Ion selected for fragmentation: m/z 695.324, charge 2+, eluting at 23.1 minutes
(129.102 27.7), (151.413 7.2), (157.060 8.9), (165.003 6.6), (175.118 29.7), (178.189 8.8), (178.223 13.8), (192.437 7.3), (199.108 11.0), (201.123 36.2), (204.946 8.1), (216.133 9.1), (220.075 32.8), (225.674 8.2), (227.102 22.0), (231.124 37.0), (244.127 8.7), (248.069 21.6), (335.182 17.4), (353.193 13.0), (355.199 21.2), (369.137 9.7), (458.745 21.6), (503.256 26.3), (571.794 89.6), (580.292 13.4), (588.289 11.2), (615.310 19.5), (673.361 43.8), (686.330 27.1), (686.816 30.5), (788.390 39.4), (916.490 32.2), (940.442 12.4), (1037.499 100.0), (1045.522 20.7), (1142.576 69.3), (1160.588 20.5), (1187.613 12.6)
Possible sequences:
#1 C(+57.02)SPEKDGLGSSPR (0.99)
Formula: C55H92N18O22S | Share of listed intensity explained: 57% | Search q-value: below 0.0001 | Organism: Homo sapiens | Precursor neutral mass: 1388.633 Da | Order not fixed by the main ion series: G7-L8, G9-P12
Assigned peaks: y1 (175.118), internal-PE-CO (199.108), internal-KD-CO (216.133), a2 (220.075), internal-PE (227.102), internal-KD (244.127), b2 (248.069), internal-PEK (355.199), y9^2 (458.745), y5 (503.256), y11^2 (571.794), y12^2 (615.310), y7 (673.361), precursor-NH3^2 (686.816), y8 (788.390), y9 (916.490), y10 (1045.522), y11 (1142.576)

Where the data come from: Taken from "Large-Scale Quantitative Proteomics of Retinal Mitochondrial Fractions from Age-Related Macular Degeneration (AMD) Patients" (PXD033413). Organism: Homo sapiens. Recorded for this sample: material: retinal pigment epithelium, organelle-enriched fraction; clinical group: early AMD (Minnesota Grading System stage 2). For digestion, trypsin was used. Acquisition was done on Orbitrap Fusion Lumos.